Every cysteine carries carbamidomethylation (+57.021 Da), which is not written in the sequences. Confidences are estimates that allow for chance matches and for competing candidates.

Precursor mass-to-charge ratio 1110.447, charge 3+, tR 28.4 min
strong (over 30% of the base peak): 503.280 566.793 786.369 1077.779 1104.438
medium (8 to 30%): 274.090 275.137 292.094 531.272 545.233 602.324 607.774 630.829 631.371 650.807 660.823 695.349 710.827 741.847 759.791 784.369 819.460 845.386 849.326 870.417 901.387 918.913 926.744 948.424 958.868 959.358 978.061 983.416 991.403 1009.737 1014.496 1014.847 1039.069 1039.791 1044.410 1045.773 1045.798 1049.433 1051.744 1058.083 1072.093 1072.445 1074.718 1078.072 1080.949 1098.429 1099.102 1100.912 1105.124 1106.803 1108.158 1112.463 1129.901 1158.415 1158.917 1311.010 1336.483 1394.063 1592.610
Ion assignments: 503.280: y5; 531.272: y10(2+); 545.233: b7; 566.793: y11(2+); 602.324: y12(2+); 630.829: y13(2+); 631.371: y6; 695.349: y14(2+); 786.369: b9; 819.460: y8; 901.387: b10; 1014.496: b11; 1077.779: prec-H3PO4(3+); 1100.912: y20(2+); 1104.438: prec-H2O(3+); 1112.463: b12-NH3; 1158.415: y21(2+); 1158.917: y21(2+)+i; 1336.483: y24(2+)
Assignment: GTGSGGQLQDLDCSS[Phospho]S[Phospho]DDEGAAQNSTKPSATK (30%) or GTGSGGQLQDLDCS[Phospho]SS[Phospho]DDEGAAQNSTKPSATK (30%) or GTGSGGQLQDLDCS[Phospho]S[Phospho]SDDEGAAQNSTKPSATK (30%)
The site of the modification is ambiguous.
Species: Homo sapiens

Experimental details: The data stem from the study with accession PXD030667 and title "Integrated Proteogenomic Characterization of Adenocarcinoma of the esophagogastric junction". The sample under study is from Homo sapiens. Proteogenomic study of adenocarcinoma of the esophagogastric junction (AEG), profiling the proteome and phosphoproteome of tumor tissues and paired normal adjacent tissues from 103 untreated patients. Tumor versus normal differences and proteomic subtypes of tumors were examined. The digesting enzyme was trypsin. The measurements were made on autoflex.